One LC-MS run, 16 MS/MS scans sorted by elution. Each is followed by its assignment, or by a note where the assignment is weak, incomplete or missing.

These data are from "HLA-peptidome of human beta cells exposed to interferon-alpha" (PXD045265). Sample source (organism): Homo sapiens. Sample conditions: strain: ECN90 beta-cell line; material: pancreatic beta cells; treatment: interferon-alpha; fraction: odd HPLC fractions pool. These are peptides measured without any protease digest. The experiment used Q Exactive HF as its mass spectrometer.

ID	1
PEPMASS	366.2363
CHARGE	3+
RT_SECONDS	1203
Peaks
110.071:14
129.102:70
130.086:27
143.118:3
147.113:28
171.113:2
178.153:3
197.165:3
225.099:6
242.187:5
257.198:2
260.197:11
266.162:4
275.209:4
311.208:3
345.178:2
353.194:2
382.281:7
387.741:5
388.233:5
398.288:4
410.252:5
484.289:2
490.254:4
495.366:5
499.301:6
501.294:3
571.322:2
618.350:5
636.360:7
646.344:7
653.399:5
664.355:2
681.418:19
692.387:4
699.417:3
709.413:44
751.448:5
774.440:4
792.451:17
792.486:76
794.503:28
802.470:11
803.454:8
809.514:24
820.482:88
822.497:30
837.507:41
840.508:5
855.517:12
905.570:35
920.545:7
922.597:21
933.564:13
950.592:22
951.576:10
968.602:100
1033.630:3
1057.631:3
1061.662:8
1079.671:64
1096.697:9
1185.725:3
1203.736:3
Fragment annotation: 147.113 -> y1; 260.197 -> y2; 484.289 -> y4; 571.322 -> y5; 699.417 -> y6; 855.517 -> y7; 968.602 -> y8; 242.187 -> b2; 398.288 -> b3; 837.507 -> b7; 950.592 -> b8; 129.102 -> y1-H2O; 130.086 -> y1-NH3; 951.576 -> y8-NH3; 820.482 -> b7-NH3; 410.252 -> b7-H2O 2+; 933.564 -> b8-NH3; 809.514 -> a7; 922.597 -> a8; 1096.697 -> precursor; 225.099 -> int SH; 110.071 -> immonium H
Peptide matches:
- KLRKSSHLK [99%]
Elemental formula: C48H89N17O12; Matched intensity: 53%; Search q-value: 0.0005; Source protein: Leucine zipper putative tumor suppressor 1 (LZTS1, Q9Y250); Location: 24-32; Measured neutral mass: 1095.687 Da

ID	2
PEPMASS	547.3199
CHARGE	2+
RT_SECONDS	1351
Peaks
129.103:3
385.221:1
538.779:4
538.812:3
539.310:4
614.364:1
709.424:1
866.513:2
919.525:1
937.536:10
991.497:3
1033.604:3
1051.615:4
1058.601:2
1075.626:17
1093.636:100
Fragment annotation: 709.424 -> y6; 937.536 -> y8; 385.221 -> b3; 919.525 -> b8; 538.812 -> precursor-NH3 2+; 1093.636 -> precursor
Peptide matches:
- RLDAVRHAR [90%]
Elemental formula: C45H80N20O12; Matched intensity: 73%; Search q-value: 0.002; Source protein: E3 ubiquitin-protein transferase MAEA (MAEA, Q7L5Y9); Location: 214-222; Measured neutral mass: 1092.625 Da

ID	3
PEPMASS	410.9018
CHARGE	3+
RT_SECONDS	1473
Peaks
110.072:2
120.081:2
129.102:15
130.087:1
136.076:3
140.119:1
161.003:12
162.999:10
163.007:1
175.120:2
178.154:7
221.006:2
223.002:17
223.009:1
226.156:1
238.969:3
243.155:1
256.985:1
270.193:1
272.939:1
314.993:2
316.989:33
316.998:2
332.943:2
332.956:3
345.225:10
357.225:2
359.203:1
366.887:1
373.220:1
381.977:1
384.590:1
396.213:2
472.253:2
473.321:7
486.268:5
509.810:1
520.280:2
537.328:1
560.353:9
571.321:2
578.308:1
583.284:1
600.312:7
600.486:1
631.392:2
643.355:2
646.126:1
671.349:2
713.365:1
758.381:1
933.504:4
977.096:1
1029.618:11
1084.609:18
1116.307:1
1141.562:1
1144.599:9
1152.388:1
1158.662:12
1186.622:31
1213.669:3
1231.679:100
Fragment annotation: 175.120 -> y1; 345.225 -> y3; 473.321 -> y4; 560.353 -> y5; 631.392 -> y6; 373.220 -> y7 2+; 270.193 -> b2; 357.225 -> b3; 486.268 -> b4; 600.312 -> b5; 671.349 -> b6; 758.381 -> b7; 472.253 -> y9-H2O 2+; 583.284 -> b5-NH3; 520.280 -> b10-NH3 2+; 643.355 -> a6
Peptide matches:
- RLSENASKAVR [90%]
Elemental formula: C50H91N19O17; Matched intensity: 15%; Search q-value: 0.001; Source protein: Lysine-specific demethylase PHF2 (PHF2, O75151); Location: 440-450; Measured neutral mass: 1229.684 Da

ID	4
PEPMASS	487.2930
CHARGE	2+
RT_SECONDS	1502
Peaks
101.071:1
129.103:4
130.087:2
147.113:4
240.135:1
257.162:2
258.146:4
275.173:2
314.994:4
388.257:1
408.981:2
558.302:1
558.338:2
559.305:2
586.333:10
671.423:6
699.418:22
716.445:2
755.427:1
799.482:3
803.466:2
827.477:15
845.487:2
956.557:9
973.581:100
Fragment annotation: 147.113 -> y1; 275.173 -> y2; 388.257 -> y3; 586.333 -> b6; 699.418 -> b7; 827.477 -> b8; 129.103 -> y1-H2O; 130.087 -> y1-NH3; 257.162 -> y2-H2O; 258.146 -> y2-NH3; 558.338 -> a6; 671.423 -> a7; 799.482 -> a8; 973.581 -> precursor; 101.071 -> immonium Q
Peptide matches:
- ASRATVLQK [90%]
Elemental formula: C41H76N14O13; Matched intensity: 87%; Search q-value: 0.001; Source protein: Dolichyl-diphosphooligosaccharide--protein glycosyltransferase subunit 2 (RPN2, P04844); Location: 314-322; Measured neutral mass: 972.571 Da

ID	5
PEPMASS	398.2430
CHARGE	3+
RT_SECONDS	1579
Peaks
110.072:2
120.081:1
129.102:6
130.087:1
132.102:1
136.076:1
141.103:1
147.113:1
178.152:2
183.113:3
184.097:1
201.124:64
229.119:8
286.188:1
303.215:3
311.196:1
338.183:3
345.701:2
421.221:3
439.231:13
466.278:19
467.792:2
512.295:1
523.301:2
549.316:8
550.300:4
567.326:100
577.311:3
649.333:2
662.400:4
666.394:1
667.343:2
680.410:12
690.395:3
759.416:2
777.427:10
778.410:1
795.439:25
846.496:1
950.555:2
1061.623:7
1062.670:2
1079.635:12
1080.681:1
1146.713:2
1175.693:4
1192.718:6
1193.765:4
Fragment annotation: 132.102 -> y1; 666.394 -> y5; 795.439 -> y6; 690.395 -> b5; 345.701 -> b5 2+; 846.496 -> b6; 1061.623 -> b8; 777.427 -> y6-H2O; 778.410 -> y6-NH3; 662.400 -> a5; 1192.718 -> precursor; 136.076 -> immonium Y
Peptide matches:
- RLKEYRSKL [90%]
Elemental formula: C53H93N17O14; Matched intensity: 18%; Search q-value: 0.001; Source protein: Large ribosomal subunit protein eL13 (RPL13, P26373); Location: 116-124; Measured neutral mass: 1191.707 Da

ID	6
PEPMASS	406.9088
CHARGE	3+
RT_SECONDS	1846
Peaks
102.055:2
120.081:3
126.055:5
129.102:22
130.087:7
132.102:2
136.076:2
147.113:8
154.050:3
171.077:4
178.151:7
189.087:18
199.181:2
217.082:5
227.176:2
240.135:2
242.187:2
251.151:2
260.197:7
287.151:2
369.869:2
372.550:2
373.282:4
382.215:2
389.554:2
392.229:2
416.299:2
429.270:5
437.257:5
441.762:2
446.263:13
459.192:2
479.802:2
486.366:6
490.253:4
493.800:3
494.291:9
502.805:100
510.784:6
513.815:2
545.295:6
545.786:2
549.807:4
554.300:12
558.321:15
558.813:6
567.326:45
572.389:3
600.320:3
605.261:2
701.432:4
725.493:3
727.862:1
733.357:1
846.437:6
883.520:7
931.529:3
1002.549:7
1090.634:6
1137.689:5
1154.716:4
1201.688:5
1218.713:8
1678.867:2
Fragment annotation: 147.113 -> y1; 260.197 -> y2; 373.282 -> y3; 486.366 -> y4; 605.261 -> b5; 733.357 -> b6; 846.437 -> b7; 129.102 -> y1-H2O; 130.087 -> y1-NH3; 242.187 -> y2-H2O; 725.493 -> y6-H2O; 459.192 -> b4-NH3; 1218.713 -> precursor; 102.055 -> immonium E
Peptide matches:
- KM[Oxidation]AEEKLILK [90%]
Elemental formula: C54H99N13O16S; Matched intensity: 18%; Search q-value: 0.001; Source protein: Stathmin-2 (STMN2, Q93045); Location: 129-138; Measured neutral mass: 1217.705 Da

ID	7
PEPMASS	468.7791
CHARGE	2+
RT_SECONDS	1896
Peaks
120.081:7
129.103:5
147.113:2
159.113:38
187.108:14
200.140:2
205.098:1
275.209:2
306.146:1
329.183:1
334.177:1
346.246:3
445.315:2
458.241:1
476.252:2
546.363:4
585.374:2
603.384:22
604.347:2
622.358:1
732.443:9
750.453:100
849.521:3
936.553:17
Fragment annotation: 147.113 -> y1; 275.209 -> y2; 346.246 -> y3; 445.315 -> y4; 546.363 -> y5; 603.384 -> y6; 750.453 -> y7; 849.521 -> y8; 187.108 -> b2; 334.177 -> b3; 129.103 -> y1-H2O; 585.374 -> y6-H2O; 732.443 -> y7-H2O; 159.113 -> a2; 936.553 -> precursor; 200.140 -> int AK; 205.098 -> int FG; 306.146 -> int FGT; 329.183 -> int GTVA; 120.081 -> immonium F
Peptide matches:
- SVFGTVAKK [99%]
Elemental formula: C43H73N11O12; Matched intensity: 97%; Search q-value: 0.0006; Source protein: PI-PLC X domain-containing protein 3 (PLCXD3, Q63HM9); Location: 63-71; Measured neutral mass: 935.544 Da

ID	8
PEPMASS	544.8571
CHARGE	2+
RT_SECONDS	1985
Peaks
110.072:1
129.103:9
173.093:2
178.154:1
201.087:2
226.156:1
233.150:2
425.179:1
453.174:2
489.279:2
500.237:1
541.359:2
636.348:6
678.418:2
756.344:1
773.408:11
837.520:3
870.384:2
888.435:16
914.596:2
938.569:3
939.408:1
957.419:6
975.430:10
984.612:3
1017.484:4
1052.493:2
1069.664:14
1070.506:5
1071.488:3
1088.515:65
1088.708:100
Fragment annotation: 541.359 -> y4; 678.418 -> y5; 914.596 -> b8; 1088.708 -> precursor; 110.072 -> immonium H
Peptide matches:
- VVLVHPLRR [90%]
Elemental formula: C50H89N17O10; Matched intensity: 37%; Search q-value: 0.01; Source protein: Prolactin-releasing peptide receptor (PRLHR, P49683); Location: 161-169; Measured neutral mass: 1087.700 Da
Probable second peptide in the scan: AEDHFRNSI, 2+, precursor 544.76. Ions: 201.087 -> b2; 453.174 -> b4; 489.279 -> y4; 636.348 -> y5; 756.344 -> b6; 773.408 -> y6; 870.384 -> b7; 888.435 -> y7; 957.419 -> b8

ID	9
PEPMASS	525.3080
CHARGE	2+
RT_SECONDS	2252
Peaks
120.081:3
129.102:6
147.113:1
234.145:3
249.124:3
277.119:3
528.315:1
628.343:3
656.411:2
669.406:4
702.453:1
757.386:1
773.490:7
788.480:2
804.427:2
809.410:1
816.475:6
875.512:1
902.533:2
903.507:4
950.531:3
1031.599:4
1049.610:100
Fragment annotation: 147.113 -> y1; 234.145 -> y2; 669.406 -> b6; 816.475 -> b7; 903.507 -> b8; 129.102 -> y1-H2O; 788.480 -> a7; 875.512 -> a8; 1049.610 -> precursor; 120.081 -> immonium F
Peptide matches:
- RLLQSAFSK [90%]
Elemental formula: C47H80N14O13; Matched intensity: 80%; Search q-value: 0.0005; Source protein: Neuroendocrine convertase 1 (PCSK1, P29120); Location: 669-677; Measured neutral mass: 1048.601 Da

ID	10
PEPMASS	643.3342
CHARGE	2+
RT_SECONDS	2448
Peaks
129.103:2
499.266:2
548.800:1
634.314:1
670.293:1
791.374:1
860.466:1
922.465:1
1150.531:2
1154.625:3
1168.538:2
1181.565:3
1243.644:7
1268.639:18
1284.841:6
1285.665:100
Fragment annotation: 670.293 -> y5; 1285.665 -> precursor
Peptide matches:
- RRRFPPYYM [60%]
- other [40%]
Measured neutral mass: 1284.654 Da

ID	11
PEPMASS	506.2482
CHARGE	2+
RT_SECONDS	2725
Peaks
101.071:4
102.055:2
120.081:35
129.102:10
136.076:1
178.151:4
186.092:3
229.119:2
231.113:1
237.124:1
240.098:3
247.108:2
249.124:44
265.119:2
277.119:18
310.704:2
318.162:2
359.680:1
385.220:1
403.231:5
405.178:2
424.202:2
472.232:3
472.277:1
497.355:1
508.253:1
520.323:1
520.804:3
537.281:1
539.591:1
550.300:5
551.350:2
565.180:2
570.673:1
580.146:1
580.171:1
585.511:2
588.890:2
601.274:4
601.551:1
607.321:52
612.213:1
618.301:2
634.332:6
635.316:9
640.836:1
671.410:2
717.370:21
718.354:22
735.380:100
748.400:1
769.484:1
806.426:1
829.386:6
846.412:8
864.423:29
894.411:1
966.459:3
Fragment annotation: 403.231 -> y3; 550.300 -> y4; 607.321 -> y5; 735.380 -> y6; 864.423 -> y7; 277.119 -> b2; 405.178 -> b3; 894.411 -> b7; 229.119 -> y2-H2O; 385.220 -> y3-H2O; 717.370 -> y6-H2O; 718.354 -> y6-NH3; 359.680 -> y6-NH3 2+; 846.412 -> y7-H2O; 424.202 -> y7-NH3 2+; 249.124 -> a2; 101.071 -> immonium Q; 102.055 -> immonium E; 120.081 -> immonium F
Peptide matches:
- FEQGFREV [99%]
Elemental formula: C46H66N12O14; Matched intensity: 79%; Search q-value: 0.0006; Source protein: Guanine nucleotide exchange factor DBS (MCF2L, O15068); Location: 356-363; Measured neutral mass: 1010.482 Da

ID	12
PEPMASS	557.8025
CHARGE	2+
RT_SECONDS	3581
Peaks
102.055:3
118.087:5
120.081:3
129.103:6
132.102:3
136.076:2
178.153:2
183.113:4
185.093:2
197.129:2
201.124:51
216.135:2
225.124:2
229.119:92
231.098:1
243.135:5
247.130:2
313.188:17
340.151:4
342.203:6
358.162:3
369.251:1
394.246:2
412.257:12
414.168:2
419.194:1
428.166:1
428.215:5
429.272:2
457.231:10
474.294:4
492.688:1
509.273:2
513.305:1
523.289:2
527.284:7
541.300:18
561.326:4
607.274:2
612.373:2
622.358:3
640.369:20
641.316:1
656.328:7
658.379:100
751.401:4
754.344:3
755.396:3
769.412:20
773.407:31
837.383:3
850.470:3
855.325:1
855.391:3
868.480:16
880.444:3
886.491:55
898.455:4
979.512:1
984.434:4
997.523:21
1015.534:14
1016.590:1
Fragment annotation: 118.087 -> y1; 247.130 -> y2; 474.294 -> y4; 561.326 -> y5; 658.379 -> y6; 773.407 -> y7; 886.491 -> y8; 1015.534 -> y9; 229.119 -> b2; 342.203 -> b3; 457.231 -> b4; 641.316 -> b6; 769.412 -> b7; 868.480 -> b8; 997.523 -> b9; 640.369 -> y6-H2O; 755.396 -> y7-H2O; 751.401 -> b7-H2O; 850.470 -> b8-H2O; 979.512 -> b9-H2O; 201.124 -> a2; 185.093 -> int PS; 216.135 -> int SK; 225.124 -> int EL-H2O; 243.135 -> int EL; 313.188 -> int PSK; 340.151 -> int ELD-H2O; 358.162 -> int ELD; 412.257 -> int PSKV; 428.215 -> int DPSK; 541.300 -> int PSKVE; 102.055 -> immonium E
Peptide matches:
- VELDPSKVEV [99%]
Elemental formula: C49H83N11O18; Matched intensity: 87%; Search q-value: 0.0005; Measured neutral mass: 1113.590 Da

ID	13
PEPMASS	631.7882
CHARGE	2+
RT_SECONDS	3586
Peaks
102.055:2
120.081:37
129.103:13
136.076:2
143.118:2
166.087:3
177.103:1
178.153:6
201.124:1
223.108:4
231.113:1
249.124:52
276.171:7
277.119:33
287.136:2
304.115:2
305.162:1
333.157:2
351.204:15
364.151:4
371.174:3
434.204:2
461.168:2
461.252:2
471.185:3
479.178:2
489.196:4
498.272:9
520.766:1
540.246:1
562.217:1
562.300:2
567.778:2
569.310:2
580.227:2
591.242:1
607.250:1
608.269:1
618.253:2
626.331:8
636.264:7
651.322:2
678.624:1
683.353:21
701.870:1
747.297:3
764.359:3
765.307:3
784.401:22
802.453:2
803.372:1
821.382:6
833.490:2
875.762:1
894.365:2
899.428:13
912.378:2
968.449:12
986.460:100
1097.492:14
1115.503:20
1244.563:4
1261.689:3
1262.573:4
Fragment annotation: 166.087 -> y1; 223.108 -> y2; 351.204 -> y3; 498.272 -> y4; 569.310 -> y5; 626.331 -> y6; 683.353 -> y7; 784.401 -> y8; 899.428 -> y9; 986.460 -> y10; 1115.503 -> y11; 277.119 -> b2; 364.151 -> b3; 479.178 -> b4; 580.227 -> b5; 765.307 -> b8; 912.378 -> b9; 1097.492 -> b11; 968.449 -> y10-H2O; 461.168 -> b4-H2O; 562.217 -> b5-H2O; 747.297 -> b8-H2O; 894.365 -> b9-H2O; 540.246 -> b11-H2O 2+; 249.124 -> a2; 1262.573 -> precursor; 276.171 -> int FK; 287.136 -> int TGGA; 304.115 -> int SDT; 333.157 -> int GGAF; 102.055 -> immonium E; 120.081 -> immonium F
Peptide matches:
- FESDTGGAFKGF [99%]
Elemental formula: C58H79N13O19; Matched intensity: 83%; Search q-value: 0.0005; Source protein: Nuclear pore complex protein Nup50 (NUP50, Q9UKX7); Location: 50-61; Measured neutral mass: 1261.562 Da

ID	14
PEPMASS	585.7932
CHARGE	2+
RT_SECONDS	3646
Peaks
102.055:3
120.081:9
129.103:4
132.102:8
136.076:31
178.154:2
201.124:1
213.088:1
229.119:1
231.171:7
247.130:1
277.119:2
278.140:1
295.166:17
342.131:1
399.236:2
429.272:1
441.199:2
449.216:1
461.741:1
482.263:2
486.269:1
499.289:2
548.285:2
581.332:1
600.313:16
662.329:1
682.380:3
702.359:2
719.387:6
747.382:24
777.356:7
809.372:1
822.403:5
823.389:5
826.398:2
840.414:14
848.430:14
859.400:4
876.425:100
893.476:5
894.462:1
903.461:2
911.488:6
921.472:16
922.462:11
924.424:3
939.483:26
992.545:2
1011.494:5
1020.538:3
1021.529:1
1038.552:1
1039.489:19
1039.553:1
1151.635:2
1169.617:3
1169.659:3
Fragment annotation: 132.102 -> y1; 295.166 -> y2; 399.236 -> b3; 486.269 -> b4; 600.313 -> b5; 747.382 -> b6; 876.425 -> b7; 1039.489 -> b8; 859.400 -> b7-NH3; 719.387 -> a6; 848.430 -> a7; 1011.494 -> a8; 201.124 -> int IS; 277.119 -> int FE; 102.055 -> immonium E; 120.081 -> immonium F; 136.076 -> immonium Y
Peptide matches:
- REISNFEYL [99%]
Elemental formula: C53H79N13O17; Matched intensity: 62%; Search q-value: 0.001; Measured neutral mass: 1169.572 Da

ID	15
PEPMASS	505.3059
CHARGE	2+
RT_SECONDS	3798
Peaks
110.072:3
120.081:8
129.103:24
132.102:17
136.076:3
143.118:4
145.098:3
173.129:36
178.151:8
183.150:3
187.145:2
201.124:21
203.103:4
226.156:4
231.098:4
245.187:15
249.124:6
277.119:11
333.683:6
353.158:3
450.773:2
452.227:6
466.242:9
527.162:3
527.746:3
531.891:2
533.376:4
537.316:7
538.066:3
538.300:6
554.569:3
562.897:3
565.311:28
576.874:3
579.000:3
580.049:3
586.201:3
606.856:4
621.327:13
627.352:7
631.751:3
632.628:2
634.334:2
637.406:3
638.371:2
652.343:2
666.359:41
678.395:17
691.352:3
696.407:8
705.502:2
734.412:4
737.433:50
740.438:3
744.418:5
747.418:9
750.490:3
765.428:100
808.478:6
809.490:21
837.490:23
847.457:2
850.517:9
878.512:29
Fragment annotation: 132.102 -> y1; 245.187 -> y2; 696.407 -> y6; 809.490 -> y7; 201.124 -> b2; 538.300 -> b5; 666.359 -> b6; 333.683 -> b6 2+; 765.428 -> b7; 878.512 -> b8; 678.395 -> y6-H2O; 747.418 -> b7-H2O; 173.129 -> a2; 737.433 -> a7; 850.517 -> a8; 353.158 -> int SHQ; 452.227 -> int SHQV; 466.242 -> int LSHQ; 110.072 -> immonium H
Peptide matches:
- SLLSHQVLL [99%]
Elemental formula: C46H80N12O13; Matched intensity: 63%; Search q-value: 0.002; Source protein: Brefeldin A-inhibited guanine nucleotide-exchange protein 3 (ARFGEF3, Q5TH69); Location: 1717-1725; Measured neutral mass: 1008.597 Da

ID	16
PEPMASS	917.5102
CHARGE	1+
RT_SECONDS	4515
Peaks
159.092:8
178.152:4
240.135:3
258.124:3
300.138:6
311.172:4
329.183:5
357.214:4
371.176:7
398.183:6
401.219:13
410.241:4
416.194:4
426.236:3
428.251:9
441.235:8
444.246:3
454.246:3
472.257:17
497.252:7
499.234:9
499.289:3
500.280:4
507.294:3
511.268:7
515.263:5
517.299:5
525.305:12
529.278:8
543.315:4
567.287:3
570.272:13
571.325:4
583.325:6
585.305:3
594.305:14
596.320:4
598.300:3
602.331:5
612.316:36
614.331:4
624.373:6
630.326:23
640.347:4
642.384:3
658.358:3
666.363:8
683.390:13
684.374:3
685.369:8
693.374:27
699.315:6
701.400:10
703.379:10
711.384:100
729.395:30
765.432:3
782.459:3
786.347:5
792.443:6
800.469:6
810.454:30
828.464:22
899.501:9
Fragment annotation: 517.299 -> y6; 703.379 -> y7; 401.219 -> b3; 472.257 -> b4; 529.278 -> b5; 630.326 -> b6; 729.395 -> b7; 828.464 -> b8; 428.251 -> y5-H2O; 499.289 -> y6-H2O; 685.369 -> y7-H2O; 454.246 -> b4-H2O; 511.268 -> b5-H2O; 612.316 -> b6-H2O; 711.384 -> b7-H2O; 810.454 -> b8-H2O; 602.331 -> a6; 701.400 -> a7; 800.469 -> a8; 899.501 -> precursor-H2O; 258.124 -> int WA; 329.183 -> int AGTV; 357.214 -> int GTVV; 416.194 -> int WAGT; 159.092 -> immonium W
Peptide matches:
- TLWAGTVVA [99%]
Elemental formula: C43H68N10O12; Matched intensity: 62%; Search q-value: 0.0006; Source protein: Probable phospholipid-transporting ATPase IIA (ATP9A, O75110); Location: 257-265; Measured neutral mass: 916.503 Da